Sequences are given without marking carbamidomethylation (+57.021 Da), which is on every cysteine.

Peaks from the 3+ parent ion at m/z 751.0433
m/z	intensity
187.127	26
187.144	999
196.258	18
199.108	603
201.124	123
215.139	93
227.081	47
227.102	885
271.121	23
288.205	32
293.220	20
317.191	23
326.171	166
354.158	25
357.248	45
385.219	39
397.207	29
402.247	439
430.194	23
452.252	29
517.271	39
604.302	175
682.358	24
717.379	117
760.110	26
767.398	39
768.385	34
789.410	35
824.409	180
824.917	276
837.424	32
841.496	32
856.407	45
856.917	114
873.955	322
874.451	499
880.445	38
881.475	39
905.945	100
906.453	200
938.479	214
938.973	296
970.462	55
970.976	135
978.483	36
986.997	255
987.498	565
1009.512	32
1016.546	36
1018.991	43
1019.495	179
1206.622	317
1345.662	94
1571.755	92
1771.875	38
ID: TIPEVAM[Oxidation]MRPTQYLSDNIR
Confidence in the match: more likely than not
Next best: TIPEVAMM[Oxidation]RPTQYLSDNIR (less likely)
Protein's organism: Leishmania mexicana
What each peak is for the leading candidate:
mz,ion
187.14,a2
987.50,y17-CH4SO^2+ M+1
402.25,y3
1206.62,y10
824.92,b14^2+ M+1
987.00,y17-CH4SO^2+
906.45,y15^2+ M+1
824.41,b14^2+
604.30,y5
326.17,PEV internal
717.38,y6
905.95,y15^2+
1345.66,y11-NH3
215.14,b2
970.46,y16^2+
856.41,y14^2+
1018.99,y17^2+
517.27,y4
385.22,y3-NH3
880.45,y7
288.21,y2
397.21,PEVA internal
430.19,LSDN internal

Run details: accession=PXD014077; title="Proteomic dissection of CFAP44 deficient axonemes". The sample analysed here came from Leishmania mexicana MHOM/GT/2001/U1103. Sample conditions: strain: MHOM/GT/2001/U1103 Cas9 T7; material: flagellar skeletons (axonemes) of promastigotes; genotype: parental (Cas9 T7); extract: detergent- and salt-insoluble flagellar skeleton fraction. The protease used was trypsin. The instrument was Q Exactive, and the fragmentation method was HCD.